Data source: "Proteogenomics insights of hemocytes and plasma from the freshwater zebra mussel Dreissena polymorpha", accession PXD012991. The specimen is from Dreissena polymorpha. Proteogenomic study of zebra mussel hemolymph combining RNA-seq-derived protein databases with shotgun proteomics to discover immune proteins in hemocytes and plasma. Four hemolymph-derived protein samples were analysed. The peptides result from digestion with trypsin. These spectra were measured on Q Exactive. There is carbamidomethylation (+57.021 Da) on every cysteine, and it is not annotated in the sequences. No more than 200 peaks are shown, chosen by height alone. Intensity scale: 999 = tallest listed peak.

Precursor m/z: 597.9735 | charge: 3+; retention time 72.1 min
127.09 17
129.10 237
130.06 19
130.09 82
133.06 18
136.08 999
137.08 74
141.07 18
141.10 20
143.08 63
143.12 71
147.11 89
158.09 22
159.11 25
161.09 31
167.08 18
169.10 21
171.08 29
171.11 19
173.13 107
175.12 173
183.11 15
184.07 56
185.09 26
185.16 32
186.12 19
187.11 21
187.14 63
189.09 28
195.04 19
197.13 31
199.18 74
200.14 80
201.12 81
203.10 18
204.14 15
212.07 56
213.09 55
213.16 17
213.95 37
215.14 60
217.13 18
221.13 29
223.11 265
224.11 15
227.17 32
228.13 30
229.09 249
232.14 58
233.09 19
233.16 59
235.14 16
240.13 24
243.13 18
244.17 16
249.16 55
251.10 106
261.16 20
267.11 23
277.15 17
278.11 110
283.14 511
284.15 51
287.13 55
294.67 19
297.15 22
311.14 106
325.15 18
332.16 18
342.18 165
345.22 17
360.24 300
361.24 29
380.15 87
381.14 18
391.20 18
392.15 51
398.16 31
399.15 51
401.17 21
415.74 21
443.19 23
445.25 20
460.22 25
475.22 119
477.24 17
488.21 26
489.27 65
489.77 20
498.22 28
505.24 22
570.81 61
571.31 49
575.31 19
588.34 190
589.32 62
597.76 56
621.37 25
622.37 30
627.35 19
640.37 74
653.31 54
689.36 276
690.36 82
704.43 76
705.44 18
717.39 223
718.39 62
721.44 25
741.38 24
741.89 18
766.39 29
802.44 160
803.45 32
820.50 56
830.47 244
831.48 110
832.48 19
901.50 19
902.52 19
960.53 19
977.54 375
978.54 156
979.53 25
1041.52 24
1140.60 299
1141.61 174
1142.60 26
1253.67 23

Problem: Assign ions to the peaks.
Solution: 175.12 = y1+ +R, 232.14 = y2+ +G, 360.24 = y3+ +K, 588.34 = y5+ +LD, 294.67 = y5++, 717.39 = y6+ +E, 830.47 = y7+ +L, 415.74 = y7++, 977.54 = y8+ +F, 489.27 = y8++, 1140.60 = y9+ +Y, 570.81 = y9++, 627.35 = y10++ +L, 311.14 = b2+ +FY, 158.09 = y1-NH3+, 283.14 = a2+, 186.12 = internal KG, 200.14 = internal NL-CO, 215.14 = internal LE-CO, 228.13 = internal NL, 229.09 = internal NN, 233.16 = internal FL-CO, 243.13 = internal LE, 249.16 = internal LY-CO, 261.16 = internal FL, 277.15 = internal LY, 278.11 = internal YN, 342.18 = internal NNL, 391.20 = internal NLY, 392.15 = internal YNN, 505.24 = internal YNNL, 136.08 = immonium Y, 137.08 = immonium Y isotope, 284.15 = a2+ isotope, 361.24 = y3+ isotope, 489.77 = y8++ isotope, 571.31 = y9++ isotope, 718.39 = y6+ isotope, 831.48 = y7+ isotope, 832.48 = y7+ 2nd isotope, 978.54 = y8+ isotope, 979.53 = y8+ 2nd isotope, 1141.61 = y9+ isotope

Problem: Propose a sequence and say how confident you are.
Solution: FYNNLYFLELDKGR
Confidence: firm, 99%

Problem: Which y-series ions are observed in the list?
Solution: y1, y2, y3, y5, y6, y7, y8, y9 and y10.